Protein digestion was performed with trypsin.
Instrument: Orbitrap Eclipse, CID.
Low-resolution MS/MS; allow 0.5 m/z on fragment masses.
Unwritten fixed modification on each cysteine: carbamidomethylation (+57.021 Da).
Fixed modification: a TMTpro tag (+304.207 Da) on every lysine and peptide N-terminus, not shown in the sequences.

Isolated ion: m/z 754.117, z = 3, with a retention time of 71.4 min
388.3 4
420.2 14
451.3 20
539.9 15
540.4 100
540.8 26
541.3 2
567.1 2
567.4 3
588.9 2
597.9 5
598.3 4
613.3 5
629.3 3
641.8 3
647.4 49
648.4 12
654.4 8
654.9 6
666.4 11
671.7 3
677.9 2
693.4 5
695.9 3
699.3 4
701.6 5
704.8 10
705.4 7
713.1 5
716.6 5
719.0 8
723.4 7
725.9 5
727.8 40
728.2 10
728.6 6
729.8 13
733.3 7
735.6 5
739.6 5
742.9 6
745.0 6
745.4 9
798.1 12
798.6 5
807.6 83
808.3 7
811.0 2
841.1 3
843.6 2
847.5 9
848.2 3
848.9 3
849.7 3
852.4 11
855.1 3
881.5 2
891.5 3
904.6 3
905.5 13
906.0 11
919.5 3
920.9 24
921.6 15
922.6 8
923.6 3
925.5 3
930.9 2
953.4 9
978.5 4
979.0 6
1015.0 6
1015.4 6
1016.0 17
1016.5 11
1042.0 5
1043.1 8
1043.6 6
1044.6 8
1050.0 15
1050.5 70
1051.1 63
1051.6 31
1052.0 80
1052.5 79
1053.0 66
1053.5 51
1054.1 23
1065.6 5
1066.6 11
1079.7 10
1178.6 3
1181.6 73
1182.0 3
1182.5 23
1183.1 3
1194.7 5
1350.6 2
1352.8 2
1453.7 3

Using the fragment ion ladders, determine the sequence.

The 3+ precursor at m/z 754.117 corresponds to a neutral mass of 2259.329 Da.

y series from the C-terminal end, starting value H2O + H+ (19.018):
y1 451.3: +432.3 = K(+304.21)
y3 647.4: +196.1 = tentatively P + V, order unknown
y4 1079.7: +432.3 = K(+304.21)
y5 1194.7: +115.0 = D
Step from the last y ion to MH+: 1065.6 = a gap of unknown composition

b-ion ladder, read starting at the N-terminus, from a single proton (1.007):
b1 420.2: +419.2 = D with the terminal +304.21
b2 567.4: +147.2 = F
b3 666.4: +99.0 = V
b4 723.4: +57.0 = G
b5 852.4: +129.0 = E
b6 953.4: +101.0 = T
b7 1066.6: +113.2 = L/I
b8 1181.6: +115.0 = D

These steps get as far as DFVGETLDK[196.1 Da]K, leaving the gaps open. L stands for leucine or isoleucine, which have the same mass.

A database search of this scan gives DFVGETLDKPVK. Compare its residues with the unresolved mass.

- PV: calculated 196.121, observed 196.1
Total: 2259.330 Da calculated, 2259.329 Da from the precursor.

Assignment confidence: secure, 99%
Peaks accounted for: y1 at 451.3, y3 at 647.4, y4 at 1079.7, y4^2 at 540.4, y5 at 1194.7, y6^2 at 654.4, y7^2 at 704.8, y9^2 at 798.1, y11^2 at 920.9, b1 at 420.2, b2 at 567.4, b3 at 666.4, b4 at 723.4, b5 at 852.4, b6 at 953.4, b7 at 1066.6, b8 at 1181.6, b9^2 at 807.6, b11^2 at 905.5, y3 iso1 at 648.4